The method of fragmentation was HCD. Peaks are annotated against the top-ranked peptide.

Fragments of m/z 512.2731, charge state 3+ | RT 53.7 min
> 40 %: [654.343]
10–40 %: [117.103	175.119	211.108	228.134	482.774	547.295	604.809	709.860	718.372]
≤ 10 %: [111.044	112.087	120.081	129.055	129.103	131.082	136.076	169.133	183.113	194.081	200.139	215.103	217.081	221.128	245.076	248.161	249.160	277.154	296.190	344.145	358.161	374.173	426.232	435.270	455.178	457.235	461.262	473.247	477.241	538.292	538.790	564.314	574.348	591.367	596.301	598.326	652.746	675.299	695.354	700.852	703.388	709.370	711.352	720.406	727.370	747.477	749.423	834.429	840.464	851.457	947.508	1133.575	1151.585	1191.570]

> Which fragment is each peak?
- imm R-NH3, 112.087
- imm F, 120.081
- y1+, 175.119
- a2+, 200.139
- b2-NH3+, 211.108
- internal VD, 215.103
- internal DE-CO, 217.081
- b2+, 228.134
- internal DE, 245.076
- y4++, 296.190
- internal VDE, 344.145
- internal DEL, 358.161
- internal ELM, 374.173
- y6++, 426.232
- y3-NH3+, 461.262
- y7++, 482.774
- y8-H2O++, 538.292
- y8++, 547.295
- y4-NH3+, 574.348
- y4+, 591.367
- y9-NH3++, 596.301
- y9++, 604.809
- y10++, 654.343
- y5-NH3+, 703.388
- y11-H2O++, 709.370
- y11-NH3++, 709.860
- y11++, 718.372
- y6-NH3+, 834.429
- y6+, 851.457
- y7-NH3+, 947.508

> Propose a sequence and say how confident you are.
VQVDELMEIFRR 0.99

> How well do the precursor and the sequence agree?
The deviation from the calculated m/z of 512.2731 is +0.1 ppm.